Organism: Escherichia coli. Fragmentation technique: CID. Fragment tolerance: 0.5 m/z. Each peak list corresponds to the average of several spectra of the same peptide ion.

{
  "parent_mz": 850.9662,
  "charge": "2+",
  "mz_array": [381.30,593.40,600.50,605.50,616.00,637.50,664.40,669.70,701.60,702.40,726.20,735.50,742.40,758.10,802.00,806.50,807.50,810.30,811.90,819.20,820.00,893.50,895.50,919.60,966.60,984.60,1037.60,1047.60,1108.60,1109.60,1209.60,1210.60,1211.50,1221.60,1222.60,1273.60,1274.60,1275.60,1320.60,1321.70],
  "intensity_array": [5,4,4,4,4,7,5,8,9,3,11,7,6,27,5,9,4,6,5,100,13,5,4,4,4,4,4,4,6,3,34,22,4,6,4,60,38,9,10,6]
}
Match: GELKPEQLAAALVSM(+15.99)K
Confidence: 0.99
Theoretical neutral mass: 1699.9179 Da | Backbone bonds with an ion: 11 of 15 | Taxon: Escherichia coli
Assigned peaks: [(381.30, "y3"), (593.40, "y5"), (664.40, "y6"), (735.50, "y7"), (806.50, "y8"), (919.60, "y9"), (1047.60, "y10"), (1273.60, "y12"), (701.60, "y13^2"), (758.10, "y14^2"), (895.50, "b8"), (966.60, "b9"), (1037.60, "b10"), (1108.60, "b11"), (1221.60, "b12"), (1320.60, "b13"), (807.50, "y8 isotope"), (1109.60, "b11 isotope"), (1222.60, "b12 isotope"), (1274.60, "y12 isotope"), (1321.70, "b13 isotope")]